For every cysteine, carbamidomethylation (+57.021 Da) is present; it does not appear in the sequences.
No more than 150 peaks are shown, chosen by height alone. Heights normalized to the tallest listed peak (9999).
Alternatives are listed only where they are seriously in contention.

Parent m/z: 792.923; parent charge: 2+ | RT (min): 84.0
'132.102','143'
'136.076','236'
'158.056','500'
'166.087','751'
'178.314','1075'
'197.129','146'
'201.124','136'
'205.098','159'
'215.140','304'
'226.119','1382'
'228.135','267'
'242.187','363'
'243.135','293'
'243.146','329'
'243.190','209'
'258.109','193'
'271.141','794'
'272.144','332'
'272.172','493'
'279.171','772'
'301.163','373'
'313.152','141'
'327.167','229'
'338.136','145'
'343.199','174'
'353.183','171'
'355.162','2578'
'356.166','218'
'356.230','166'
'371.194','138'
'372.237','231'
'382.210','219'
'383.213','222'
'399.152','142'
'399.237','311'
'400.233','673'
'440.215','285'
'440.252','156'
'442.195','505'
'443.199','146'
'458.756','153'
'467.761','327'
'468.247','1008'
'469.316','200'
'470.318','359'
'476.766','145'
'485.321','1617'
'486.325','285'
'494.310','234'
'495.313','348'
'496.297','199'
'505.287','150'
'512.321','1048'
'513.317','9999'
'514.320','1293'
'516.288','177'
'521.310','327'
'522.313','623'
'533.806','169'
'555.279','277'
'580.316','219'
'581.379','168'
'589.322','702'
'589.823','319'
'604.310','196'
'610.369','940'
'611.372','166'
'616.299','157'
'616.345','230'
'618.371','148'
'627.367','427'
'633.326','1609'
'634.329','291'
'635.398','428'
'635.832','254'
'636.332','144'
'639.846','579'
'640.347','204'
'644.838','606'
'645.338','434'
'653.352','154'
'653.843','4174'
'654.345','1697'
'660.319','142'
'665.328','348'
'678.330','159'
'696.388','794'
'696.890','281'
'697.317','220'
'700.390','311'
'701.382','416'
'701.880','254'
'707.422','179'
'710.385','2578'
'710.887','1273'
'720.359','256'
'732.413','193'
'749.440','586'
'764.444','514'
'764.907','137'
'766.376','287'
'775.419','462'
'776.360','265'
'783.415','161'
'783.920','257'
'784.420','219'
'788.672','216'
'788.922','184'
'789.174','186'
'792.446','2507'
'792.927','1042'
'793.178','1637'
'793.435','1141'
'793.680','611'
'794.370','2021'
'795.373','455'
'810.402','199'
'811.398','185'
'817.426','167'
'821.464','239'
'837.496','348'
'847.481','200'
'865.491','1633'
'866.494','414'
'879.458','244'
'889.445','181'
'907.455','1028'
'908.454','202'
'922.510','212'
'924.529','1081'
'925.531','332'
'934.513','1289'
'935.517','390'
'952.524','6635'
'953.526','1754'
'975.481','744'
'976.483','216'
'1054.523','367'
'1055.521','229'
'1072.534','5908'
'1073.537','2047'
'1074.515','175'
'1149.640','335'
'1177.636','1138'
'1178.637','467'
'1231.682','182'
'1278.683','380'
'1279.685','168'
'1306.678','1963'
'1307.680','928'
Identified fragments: 166.087: y(1); 215.140: int(EL-28); 226.119: int(PQ); 243.135: int(EL); 258.109: int(QE); 279.171: y(2); 301.163: b(3); 313.152: int(SPQ); 353.183: int(PPGT); 355.162: int(PQE); 356.166: int(PQE) 13C; 371.194: int(QEL); 372.237: a(4); 400.233: b(4); 440.215: int(PPGTS); 442.195: int(SPQE); 443.199: int(SPQE) 13C; 467.761: b(10)-18^2+; 468.247: int(PQEL); 476.766: b(10)^2+; 485.321: a(5); 486.325: a(5) 13C; 513.317: b(5); 514.320: b(5) 13C; 516.288: b(11)-18^2+; 580.316: b(12)-18^2+; 589.322: b(12)^2+; 589.823: b(12)^2+ 13C; 610.369: b(6); 611.372: b(6) 13C; 616.299: y(5)-17; 633.326: y(5); 634.329: y(5) 13C; 644.838: b(13)-18^2+; 645.338: b(13)-18^2+ 13C; 653.843: b(13)^2+; 654.345: b(13)^2+ 13C; 701.382: b(14)-18^2+; 701.880: b(14)-18^2+ 13C; 707.422: b(7); 710.385: b(14)^2+; 710.887: b(14)^2+ 13C; 720.359: y(6); 764.444: b(8); 783.920: prec-18^2+; 784.420: prec-18^2+ 13C; 792.927: prec^2+; 793.435: prec^2+ 13C; 837.496: a(9); 847.481: b(9)-18; 865.491: b(9); 866.494: b(9) 13C; 924.529: a(10); 925.531: a(10) 13C; 934.513: b(10)-18; 935.517: b(10)-18 13C; 952.524: b(10); 953.526: b(10) 13C; 975.481: y(9); 976.483: y(9) 13C; 1054.523: y(10)-18; 1055.521: y(10)-18 13C; 1072.534: y(10); 1073.537: y(10) 13C; 1149.640: a(12); 1177.636: b(12); 1178.637: b(12) 13C; 1278.683: a(13); 1279.685: a(13) 13C; 1306.678: b(13); 1307.680: b(13) 13C
Proposed peptide: SGRVLPPGTSPQELF (secure, 99%)
Mods: none; Formula: C71H113N19O22; Cleavages seen: 11 of 14; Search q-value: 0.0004; Organism: Homo sapiens; Neutral mass: 1583.831 Da

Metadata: Source organism: Homo sapiens. Immunoprecipitation with anti-THP+EHP antibody; urea denaturation, TCEP reduction, chloroacetamide alkylation, PNGase F deglycosylation, trypsin/LysC or chymotrypsin digestion, C18 cleanup; Orbitrap Fusion Lumos (CID or EThcD) or Exploris 480 with FAIMS. Sample details: method: Orbitrap Fusion Lumos, chymotrypsin digest, EThcD. The proteins underwent chymotrypsin digestion. Peptide fragmentation: HCD.